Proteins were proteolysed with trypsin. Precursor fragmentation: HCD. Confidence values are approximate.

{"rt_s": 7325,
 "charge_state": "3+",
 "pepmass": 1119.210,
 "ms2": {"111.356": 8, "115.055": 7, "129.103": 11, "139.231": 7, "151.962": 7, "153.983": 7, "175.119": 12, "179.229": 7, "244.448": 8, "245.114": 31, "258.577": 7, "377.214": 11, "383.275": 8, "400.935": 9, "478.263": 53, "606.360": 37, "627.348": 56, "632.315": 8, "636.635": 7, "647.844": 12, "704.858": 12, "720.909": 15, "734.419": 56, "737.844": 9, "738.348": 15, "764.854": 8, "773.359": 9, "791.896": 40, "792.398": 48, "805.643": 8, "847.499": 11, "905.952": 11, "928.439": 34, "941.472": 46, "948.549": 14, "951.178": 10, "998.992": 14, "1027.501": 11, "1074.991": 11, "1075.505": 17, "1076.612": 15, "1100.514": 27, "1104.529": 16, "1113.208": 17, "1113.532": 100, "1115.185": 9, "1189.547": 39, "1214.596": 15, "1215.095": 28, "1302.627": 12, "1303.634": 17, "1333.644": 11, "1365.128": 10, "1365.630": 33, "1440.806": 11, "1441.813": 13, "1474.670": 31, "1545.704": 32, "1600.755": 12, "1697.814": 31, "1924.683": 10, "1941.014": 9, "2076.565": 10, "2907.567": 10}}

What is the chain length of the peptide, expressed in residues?
Peptide length = 30 residues.

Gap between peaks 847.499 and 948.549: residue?
Spacing 101.050 -> threonine (T), residue mass 101.048.

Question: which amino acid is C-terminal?
R = arginine.

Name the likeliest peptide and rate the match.
RLLEDGEDFNLGDALDSSNSMQTIQKTTTR
Estimated confidence: secure, 99%

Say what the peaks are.
y1 (175.119) | y3 (377.214) | b3 (383.275) | y4 (478.263) | y5 (606.360) | b5 (627.348) | y11 2+ (647.844) | y12 2+ (704.858) | y6 (734.419) | b13 2+ (737.844) | b13 2+ M+1 (738.348) | b14-NH3 2+ (764.854) | b14 2+ (773.359) | y14 2+ (791.896) | y14 2+ M+1 (792.398) | y7 (847.499) | y16 2+ (905.952) | b8 (928.439) | y17 2+ (941.472) | y8 (948.549) | y18 2+ (998.992) | y19 2+ (1027.501) | b20 2+ (1074.991) | b9 (1075.505) | y9 (1076.612) | precursor-H2O 3+ (1113.208) | precursor-NH3 3+ (1113.532) | b10 (1189.547) | y22 2+ (1214.596) | y22 2+ M+1 (1215.095) | b11 (1302.627) | b11 M+1 (1303.634) | y25 2+ (1365.128) | b13 (1474.670) | b14 (1545.704) | y15 (1697.814)

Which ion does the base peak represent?
You are looking at precursor-NH3 3+ at m/z 1113.532, which corresponds to the whole peptide after loss of ammonia.

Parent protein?
Keratin, type I cytoskeletal 18 (KRT18, P05783), residues 382 to 411.

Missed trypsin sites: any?
2 in total, after R1 and K26.